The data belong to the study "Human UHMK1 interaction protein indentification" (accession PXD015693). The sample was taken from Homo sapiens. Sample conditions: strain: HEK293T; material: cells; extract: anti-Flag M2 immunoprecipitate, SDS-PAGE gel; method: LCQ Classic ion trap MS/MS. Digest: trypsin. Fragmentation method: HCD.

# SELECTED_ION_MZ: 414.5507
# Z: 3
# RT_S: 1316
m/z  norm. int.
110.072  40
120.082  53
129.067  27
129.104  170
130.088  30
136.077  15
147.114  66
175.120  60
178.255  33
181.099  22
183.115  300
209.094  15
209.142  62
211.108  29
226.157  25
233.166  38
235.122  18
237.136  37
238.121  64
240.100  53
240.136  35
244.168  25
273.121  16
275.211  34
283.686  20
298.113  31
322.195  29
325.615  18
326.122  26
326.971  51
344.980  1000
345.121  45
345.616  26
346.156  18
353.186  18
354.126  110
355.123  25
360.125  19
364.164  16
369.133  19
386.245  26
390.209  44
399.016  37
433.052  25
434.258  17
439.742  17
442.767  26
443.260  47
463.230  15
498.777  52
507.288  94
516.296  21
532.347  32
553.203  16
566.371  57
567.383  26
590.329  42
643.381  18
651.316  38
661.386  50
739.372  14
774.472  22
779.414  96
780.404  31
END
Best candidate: [Formyl]-TPHVPYRESK [30%]
Precursor neutral mass: 1240.630 Da
Peaks accounted for:
110.07  H immonium
129.10  y(1)-H2O
130.09  y(1)-NH3
136.08  Y immonium
147.11  y(1)
209.09  b(2)-H2O
346.16  b(3)-H2O
364.16  b(3)
390.21  y(6)²⁺
439.74  y(7)²⁺
463.23  b(4)
779.41  y(6)